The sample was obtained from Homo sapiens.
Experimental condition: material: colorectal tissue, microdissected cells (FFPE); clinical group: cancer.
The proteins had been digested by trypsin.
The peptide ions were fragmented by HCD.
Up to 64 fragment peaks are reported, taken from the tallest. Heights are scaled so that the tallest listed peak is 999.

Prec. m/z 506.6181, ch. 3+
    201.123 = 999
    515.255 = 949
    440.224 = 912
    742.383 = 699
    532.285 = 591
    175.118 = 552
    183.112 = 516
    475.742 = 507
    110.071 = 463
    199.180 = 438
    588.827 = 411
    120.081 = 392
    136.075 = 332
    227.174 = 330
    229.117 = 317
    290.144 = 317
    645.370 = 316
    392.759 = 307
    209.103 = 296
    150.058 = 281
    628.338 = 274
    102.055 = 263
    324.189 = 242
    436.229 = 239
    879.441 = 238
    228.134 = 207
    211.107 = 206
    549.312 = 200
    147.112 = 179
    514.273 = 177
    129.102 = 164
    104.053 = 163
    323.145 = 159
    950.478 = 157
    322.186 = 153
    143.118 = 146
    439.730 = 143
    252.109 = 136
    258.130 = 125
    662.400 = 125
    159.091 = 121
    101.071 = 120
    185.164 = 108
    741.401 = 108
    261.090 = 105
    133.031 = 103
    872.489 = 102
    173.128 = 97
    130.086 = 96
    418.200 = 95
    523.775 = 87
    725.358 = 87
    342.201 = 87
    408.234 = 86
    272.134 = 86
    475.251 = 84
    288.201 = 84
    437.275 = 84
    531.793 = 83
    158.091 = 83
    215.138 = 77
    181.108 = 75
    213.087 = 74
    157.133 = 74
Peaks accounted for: immonium Q 101.071, a1 102.055, immonium H 110.071, y1-NH3 158.091, y1 175.118, internal AH-CO 181.108, internal LL-CO 199.180, a2 201.123, internal AH 209.103, b2-H2O 211.107, internal LL 227.174, internal NL 228.134, b2 229.117, internal HN 252.109, y4 2+ 258.130, y2-H2O 272.134, y2 290.144, internal LAH 322.186, internal AHN 323.145, b3-H2O 324.189, b3 342.201, y3 418.200, internal LAHN 436.229, b4-H2O 437.275, y7 2+ 440.224, y8 2+ 475.742, y4 515.255, y9-NH3 2+ 523.775, y9 2+ 532.285, y10 2+ 588.827, y5 628.338, y11 2+ 645.370, y6-NH3 725.358, y6 742.383, b8-H2O 872.489, y7 879.441, y8 950.478
Peptide matches:
1) EVLLLAHNLPQN[+0.9840]R - 0.85
2) EVLLLAHNLPQ[+0.9840]NR - 0.10
Mods: deamidation on N12; Formula: C67H112N20O20; Error: -2.4 ppm; Intensity explained: 72%; Backbone bonds with an ion: 11 of 12; Observed mass: 1516.832 Da; Order not fixed by the main ion series: E1-V2